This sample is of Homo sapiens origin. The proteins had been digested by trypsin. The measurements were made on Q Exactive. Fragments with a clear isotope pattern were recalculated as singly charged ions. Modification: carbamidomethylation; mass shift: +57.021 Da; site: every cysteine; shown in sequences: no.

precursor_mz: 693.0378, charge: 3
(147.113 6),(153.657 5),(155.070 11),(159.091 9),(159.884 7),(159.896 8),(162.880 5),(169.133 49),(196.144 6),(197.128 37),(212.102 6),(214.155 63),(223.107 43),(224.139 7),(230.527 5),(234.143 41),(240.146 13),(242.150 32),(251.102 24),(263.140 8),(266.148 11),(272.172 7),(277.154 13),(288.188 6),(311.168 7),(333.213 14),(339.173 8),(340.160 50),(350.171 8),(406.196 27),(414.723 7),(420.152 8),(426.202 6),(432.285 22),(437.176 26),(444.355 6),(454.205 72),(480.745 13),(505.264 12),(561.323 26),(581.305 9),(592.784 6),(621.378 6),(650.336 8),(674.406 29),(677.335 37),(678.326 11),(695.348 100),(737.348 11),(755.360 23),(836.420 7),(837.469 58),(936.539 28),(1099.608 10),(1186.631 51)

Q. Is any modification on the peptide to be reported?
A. None.

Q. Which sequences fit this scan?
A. {"QLPGGQNPVSYVYLEVVSK": 0.99}

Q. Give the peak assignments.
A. y1 at 147.113, y2 at 234.143, y3 at 333.213, y4 at 432.285, y5 at 561.323, y6 at 674.406, y7 at 837.469, y8 at 936.539, y9 at 1099.608, y10 at 1186.631, b2 at 242.150, b6 at 581.305, b7 at 695.348, b2-H2O at 224.139, b7-H2O at 677.335, b7-NH3 at 678.326, a2 at 214.155, int PV-CO at 169.133, int PV at 197.128, int NP at 212.102, int SY-CO at 223.107, int SY at 251.102, int YV at 263.140, int YL at 277.154, int QNP at 340.160, int VSY at 350.171, int YLE at 406.196, int YVY at 426.202, int PGGQN at 454.205, int VYLE at 505.264

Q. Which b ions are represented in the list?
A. b2, b6 and b7.